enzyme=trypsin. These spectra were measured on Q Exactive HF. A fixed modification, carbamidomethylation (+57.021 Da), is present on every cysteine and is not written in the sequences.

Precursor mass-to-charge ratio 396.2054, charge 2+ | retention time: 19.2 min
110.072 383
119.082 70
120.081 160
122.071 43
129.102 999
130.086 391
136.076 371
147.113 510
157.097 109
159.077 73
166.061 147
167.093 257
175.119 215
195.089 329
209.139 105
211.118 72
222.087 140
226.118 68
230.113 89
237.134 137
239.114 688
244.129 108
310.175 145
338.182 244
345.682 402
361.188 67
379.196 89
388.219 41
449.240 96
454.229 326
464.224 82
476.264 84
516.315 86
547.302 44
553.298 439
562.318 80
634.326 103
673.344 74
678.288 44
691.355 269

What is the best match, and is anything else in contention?
THVGSYK
Probability: 99%

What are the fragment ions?
Imm-H (110.07) | y1-18 (129.10) | y1-17 (130.09) | Imm-Y (136.08) | y1 (147.11) | internal VG (157.10) | internal HV-28 (209.14) | a2 (211.12) | internal VGS-18 (226.12) | internal HV (237.13) | b2 (239.11) | internal VGS (244.13) | y2 (310.18) | b3 (338.18) | y6^2 (345.68) | y3-18 (379.20) | y4 (454.23) | b5-18 (464.22) | y5 (553.30)